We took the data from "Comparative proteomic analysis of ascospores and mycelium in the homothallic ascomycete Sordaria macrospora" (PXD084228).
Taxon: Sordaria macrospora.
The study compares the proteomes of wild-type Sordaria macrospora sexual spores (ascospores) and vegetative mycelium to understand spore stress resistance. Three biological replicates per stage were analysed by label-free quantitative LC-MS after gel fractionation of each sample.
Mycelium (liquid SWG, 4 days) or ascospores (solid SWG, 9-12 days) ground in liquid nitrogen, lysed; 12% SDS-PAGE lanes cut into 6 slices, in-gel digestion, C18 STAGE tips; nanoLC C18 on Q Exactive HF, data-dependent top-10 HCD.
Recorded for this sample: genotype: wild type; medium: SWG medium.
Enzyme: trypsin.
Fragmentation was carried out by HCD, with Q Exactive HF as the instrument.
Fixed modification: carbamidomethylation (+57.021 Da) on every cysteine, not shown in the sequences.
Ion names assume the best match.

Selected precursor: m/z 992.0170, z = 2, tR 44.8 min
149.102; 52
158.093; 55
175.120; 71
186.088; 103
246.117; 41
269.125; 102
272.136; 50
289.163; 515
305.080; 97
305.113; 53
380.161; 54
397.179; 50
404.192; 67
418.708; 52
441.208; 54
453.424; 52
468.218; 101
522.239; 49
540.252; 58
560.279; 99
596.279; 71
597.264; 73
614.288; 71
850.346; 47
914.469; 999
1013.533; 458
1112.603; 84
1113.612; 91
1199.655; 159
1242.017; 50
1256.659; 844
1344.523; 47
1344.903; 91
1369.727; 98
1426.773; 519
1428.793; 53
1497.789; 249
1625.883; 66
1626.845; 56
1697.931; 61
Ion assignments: 158.093 [a2]; 175.120 [y1]; 186.088 [b2]; 269.125 [b3-H2O]; 272.136 [y2-NH3]; 289.163 [y2]; 397.179 [b5-H2O]; 404.192 [y3]; 468.218 [b6-H2O]; 560.279 [y5]; 596.279 [b8-H2O]; 597.264 [b8-NH3]; 614.288 [b8]; 914.469 [y9]; 1013.533 [y10]; 1112.603 [y11]; 1113.612 [y11 iso1]; 1199.655 [y12]; 1256.659 [y13]; 1369.727 [y14]; 1426.773 [y15]; 1497.789 [y16]; 1625.883 [y18]
Assignment: NATAGAAGIGSVVPSAVGVDNR
P(correct): 0.99
PTMs: none | Molecular formula: C82H139N27O30 | Calculated monoisotopic mass: 1982.0181 Da | Mass error: +0.7 ppm | Bond coverage: 14 of 21 | From protein: Clustered mitochondria protein homolog (CLU1, A0A8S8ZTN5) | Residues: 1144-1165 | Protein's organism: Sordaria macrospora | Neutral mass: 1982.019 Da | Stretches of unproven order: N1-A2, T3-A4, G5-A6, P14-V17, G18-V19